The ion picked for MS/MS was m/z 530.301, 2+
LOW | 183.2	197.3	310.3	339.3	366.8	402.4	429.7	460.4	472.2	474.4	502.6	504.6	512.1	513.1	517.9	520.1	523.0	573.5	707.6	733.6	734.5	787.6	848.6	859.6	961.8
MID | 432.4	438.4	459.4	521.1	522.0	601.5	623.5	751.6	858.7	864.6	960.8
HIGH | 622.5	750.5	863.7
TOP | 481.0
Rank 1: VPIQYGGLGR
Confidence in the match: confident, 99%
Chemical formula: C48H78N14O13; Share of listed intensity explained: 83%; Backbone bonds with an ion: 6 of 9; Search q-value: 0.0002; Stretches of unproven order: G7-R10
What each peak is: b2 at 197.3, b3 at 310.3, y4 at 402.4, y8^2 at 432.4, b4 at 438.4, y5 at 459.4, y5 M+1 at 460.4, y9^2 at 481.0, prec-H2O^2 at 521.1, a5 at 573.5, b5 at 601.5, y6 at 622.5, y6 M+1 at 623.5, y7-NH3 at 733.6, y7-NH3 M+1 at 734.5, y7 at 750.5, y7 M+1 at 751.6, y8 at 863.7, y8 M+1 at 864.6, y9 at 960.8, y9 M+1 at 961.8

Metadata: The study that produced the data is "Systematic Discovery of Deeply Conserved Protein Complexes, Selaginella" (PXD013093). The sample was sourced from Selaginella moellendorffii. Recorded for this sample: run type: fraction series; material: green tissue; extract: native protein extract, size exclusion chromatography; fraction: SEC fraction 03. Protein cleavage by trypsin. The instrument was Orbitrap Fusion Lumos. Fragment m/z values are accurate only to about 0.5.